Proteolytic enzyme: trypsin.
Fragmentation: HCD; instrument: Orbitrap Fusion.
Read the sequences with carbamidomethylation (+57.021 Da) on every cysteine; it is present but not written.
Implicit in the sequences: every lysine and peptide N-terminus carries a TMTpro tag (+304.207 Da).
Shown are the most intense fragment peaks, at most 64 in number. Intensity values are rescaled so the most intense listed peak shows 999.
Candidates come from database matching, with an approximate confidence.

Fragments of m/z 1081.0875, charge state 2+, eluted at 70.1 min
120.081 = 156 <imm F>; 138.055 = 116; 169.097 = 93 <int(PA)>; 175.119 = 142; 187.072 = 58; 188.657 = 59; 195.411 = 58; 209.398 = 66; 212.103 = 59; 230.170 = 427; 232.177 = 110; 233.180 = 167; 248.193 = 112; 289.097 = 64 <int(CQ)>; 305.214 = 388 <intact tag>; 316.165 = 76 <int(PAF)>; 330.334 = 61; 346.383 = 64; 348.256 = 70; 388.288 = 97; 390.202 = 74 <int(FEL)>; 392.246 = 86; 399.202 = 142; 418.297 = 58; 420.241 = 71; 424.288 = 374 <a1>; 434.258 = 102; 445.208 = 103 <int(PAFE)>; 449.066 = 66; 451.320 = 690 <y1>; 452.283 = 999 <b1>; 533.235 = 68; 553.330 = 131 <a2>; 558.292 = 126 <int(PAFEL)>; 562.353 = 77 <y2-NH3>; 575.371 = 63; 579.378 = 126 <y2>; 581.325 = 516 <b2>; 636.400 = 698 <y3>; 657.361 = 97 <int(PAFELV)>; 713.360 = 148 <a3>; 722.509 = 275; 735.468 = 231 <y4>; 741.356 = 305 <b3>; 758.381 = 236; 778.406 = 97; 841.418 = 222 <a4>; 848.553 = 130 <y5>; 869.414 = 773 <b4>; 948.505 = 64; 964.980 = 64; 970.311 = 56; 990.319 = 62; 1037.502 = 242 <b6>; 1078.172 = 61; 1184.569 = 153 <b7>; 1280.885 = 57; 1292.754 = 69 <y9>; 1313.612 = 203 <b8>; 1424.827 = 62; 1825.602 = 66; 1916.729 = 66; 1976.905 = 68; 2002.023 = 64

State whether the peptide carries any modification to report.
No modifications to list.

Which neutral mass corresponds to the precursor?
2160.160 Da [(m/z − 1.00728) × 2].

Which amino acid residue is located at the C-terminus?
Lysine, i.e. K.

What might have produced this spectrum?
FECQPAFELVGQK
P(correct): 99%

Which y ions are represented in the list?
y1, y2, y3, y4, y5 and y9.